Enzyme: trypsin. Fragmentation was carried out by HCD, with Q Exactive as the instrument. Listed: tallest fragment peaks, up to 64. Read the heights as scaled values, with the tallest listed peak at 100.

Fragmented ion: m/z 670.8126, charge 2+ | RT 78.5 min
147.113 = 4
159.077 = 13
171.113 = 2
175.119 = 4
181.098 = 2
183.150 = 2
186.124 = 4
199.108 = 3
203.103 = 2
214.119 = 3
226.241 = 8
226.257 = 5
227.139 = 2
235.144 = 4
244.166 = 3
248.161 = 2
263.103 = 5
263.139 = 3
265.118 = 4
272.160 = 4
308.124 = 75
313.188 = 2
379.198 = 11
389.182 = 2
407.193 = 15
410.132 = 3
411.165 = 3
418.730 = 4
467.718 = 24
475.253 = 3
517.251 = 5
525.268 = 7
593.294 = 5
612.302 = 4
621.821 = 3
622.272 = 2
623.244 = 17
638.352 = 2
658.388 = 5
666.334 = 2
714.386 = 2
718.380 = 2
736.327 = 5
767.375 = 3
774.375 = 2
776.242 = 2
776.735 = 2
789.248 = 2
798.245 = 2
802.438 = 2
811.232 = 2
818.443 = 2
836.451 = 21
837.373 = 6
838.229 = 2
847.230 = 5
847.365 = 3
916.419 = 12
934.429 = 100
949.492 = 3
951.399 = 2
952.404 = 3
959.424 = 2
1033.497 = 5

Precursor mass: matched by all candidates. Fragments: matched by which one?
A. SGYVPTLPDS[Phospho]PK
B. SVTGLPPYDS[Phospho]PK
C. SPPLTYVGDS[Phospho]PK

A, i.e. SGYVPTLPDS[Phospho]PK. Ion matches (b and y): 13 for A, 3 for B and 3 for C.

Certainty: confident, 99%
Assigned peaks: 147.113: y1+, 244.166: y2+, 411.165: y3+, 623.244: y5+, 736.327: y6+, 837.373: y7+, 934.429: y8+, 467.718: y8++, 1033.497: y9+, 517.251: y9++, 308.124: b3+, 407.193: b4+, 718.380: b7+, 227.139: y2-NH3+, 313.188: y3-H3PO4+, 525.268: y5-H3PO4+, 638.352: y6-H3PO4+, 836.451: y8-H3PO4+, 916.419: y8-H2O+, 418.730: y8-H3PO4++, 389.182: b4-H2O+, 379.198: a4+, 621.821: precursor-H3PO4++, 171.113: internal PT-CO, 181.098: internal PT-H2O, 199.108: internal PT, 235.144: internal YV-CO, 263.139: internal YV